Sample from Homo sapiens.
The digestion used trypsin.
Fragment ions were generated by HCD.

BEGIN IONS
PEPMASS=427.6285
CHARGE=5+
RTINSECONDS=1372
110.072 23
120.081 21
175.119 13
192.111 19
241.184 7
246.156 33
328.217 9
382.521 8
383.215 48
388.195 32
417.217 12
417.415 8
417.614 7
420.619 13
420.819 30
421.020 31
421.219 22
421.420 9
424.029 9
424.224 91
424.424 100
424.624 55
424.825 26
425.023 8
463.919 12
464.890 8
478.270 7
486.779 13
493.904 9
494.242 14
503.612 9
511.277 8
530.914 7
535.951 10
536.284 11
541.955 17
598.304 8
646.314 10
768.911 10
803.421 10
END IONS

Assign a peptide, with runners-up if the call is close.
KRKLESTESRSSFSQHAR
Conf.: firm, 99%

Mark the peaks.
175.119 → y1 +R
246.156 → y2 +A
383.215 → y3 +H
192.111 → y3^2
511.277 → y4 +Q
598.304 → y5 +S
388.195 → y10^3
646.314 → y11^2 +E
464.890 → y12^3 +T
493.904 → y13^3 +S
328.217 → b5^2
486.779 → b8^2 +STE
463.919 → b12^3
768.911 → b13^2 +F
541.955 → b14^3 +S
494.242 → y4-NH3
478.270 → b8-NH3^2
803.421 → b14-H2O^2
424.029 → precursor-H2O^5
424.224 → precursor-NH3^5
110.072 → imm(H)
120.081 → imm(F)
424.424 → precursor-NH3^5 13C
424.624 → precursor-NH3^5 13C2
424.825 → precursor-NH3^5 13C3

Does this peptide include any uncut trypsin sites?
Missed cleavages: 4; C-terminal to K1, R2, K3 and R10.